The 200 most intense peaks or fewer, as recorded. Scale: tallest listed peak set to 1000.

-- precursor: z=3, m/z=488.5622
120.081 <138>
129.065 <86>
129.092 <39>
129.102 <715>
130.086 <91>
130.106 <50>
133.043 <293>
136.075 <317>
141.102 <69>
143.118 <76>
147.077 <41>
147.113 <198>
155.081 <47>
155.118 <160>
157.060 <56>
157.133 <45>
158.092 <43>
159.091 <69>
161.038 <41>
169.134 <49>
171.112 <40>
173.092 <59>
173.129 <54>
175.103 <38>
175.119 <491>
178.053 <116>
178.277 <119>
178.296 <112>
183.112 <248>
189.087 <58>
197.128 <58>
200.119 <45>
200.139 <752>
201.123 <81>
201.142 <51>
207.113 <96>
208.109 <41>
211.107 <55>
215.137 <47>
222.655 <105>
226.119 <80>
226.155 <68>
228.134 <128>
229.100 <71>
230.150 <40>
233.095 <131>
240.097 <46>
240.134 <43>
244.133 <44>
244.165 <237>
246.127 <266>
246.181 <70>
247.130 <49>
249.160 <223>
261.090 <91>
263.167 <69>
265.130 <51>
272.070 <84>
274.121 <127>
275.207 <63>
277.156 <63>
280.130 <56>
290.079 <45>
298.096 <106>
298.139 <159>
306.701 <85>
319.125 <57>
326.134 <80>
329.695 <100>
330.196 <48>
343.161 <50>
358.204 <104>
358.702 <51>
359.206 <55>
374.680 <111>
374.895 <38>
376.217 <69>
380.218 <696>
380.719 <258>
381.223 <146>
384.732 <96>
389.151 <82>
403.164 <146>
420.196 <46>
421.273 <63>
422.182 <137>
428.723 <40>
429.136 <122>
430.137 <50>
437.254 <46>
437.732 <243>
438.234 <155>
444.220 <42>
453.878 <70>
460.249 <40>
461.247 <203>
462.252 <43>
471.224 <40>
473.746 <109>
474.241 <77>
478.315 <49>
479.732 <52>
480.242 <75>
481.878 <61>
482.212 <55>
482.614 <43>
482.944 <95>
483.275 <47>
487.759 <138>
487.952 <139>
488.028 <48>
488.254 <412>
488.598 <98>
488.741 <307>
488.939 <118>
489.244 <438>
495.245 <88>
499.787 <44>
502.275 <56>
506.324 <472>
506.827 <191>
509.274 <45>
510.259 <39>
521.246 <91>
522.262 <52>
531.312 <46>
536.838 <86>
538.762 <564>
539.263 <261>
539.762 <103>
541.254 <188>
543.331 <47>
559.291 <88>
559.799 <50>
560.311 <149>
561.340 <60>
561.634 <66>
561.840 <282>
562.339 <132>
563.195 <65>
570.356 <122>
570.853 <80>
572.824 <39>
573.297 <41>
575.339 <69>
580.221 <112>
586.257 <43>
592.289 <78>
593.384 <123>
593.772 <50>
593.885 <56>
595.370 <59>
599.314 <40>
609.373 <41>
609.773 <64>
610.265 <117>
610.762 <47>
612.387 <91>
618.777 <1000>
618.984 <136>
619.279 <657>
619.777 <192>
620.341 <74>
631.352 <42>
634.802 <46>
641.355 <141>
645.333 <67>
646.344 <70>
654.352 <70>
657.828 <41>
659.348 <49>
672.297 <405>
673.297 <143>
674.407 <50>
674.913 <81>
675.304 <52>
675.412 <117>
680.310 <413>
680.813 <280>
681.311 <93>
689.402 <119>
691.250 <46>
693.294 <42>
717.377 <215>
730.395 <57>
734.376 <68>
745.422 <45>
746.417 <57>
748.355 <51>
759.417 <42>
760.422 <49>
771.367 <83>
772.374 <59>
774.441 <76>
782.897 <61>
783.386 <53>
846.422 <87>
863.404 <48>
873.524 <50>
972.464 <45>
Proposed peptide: NLC[Carbamidomethyl]SDDTPMVRR (99%)
PTMs: carbamidomethylation on C3; Molecular formula: C57H98N20O21S2; Calculated mass: 1462.6657 Da; Mass error: -0.6 ppm; Matched intensity: 28%; Bond coverage: 7 of 11; Protein match: Serine/threonine-protein phosphatase 2A 65 kDa regulatory subunit A alpha isoform (Ppp2r1a, Q76MZ3); Measured neutral mass: 1462.665 Da
Peak annotations: imm(C(cam)) 133.043, y1-NH3 158.092, y1 175.119, a2 200.139, a2 iso1 201.142, b2-NH3 211.107, b2 228.134, y5++ 329.695, y5++ iso1 330.196, y6++ 380.218, y6++ iso1 380.719, y6++ iso2 381.223, y7-H2O++ 428.723, y7++ 437.732, y7++ iso1 438.234, y8++ 495.245, y9++ 538.762, y9++ iso1 539.263, y9++ iso2 539.762, y10-H2O++ 609.773, y10-NH3++ 610.265, y10-NH3++ iso1 610.762, y10++ 618.777, y10++ iso1 619.279, y10++ iso2 619.777, y5-NH3 641.355, y8-NH3 972.464

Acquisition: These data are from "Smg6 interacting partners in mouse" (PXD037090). The biological source of the sample is Mus musculus. Enzyme used for proteolysis: trypsin. The mass spectrometer used was LTQ Orbitrap Elite, with HCD as the fragmentation method.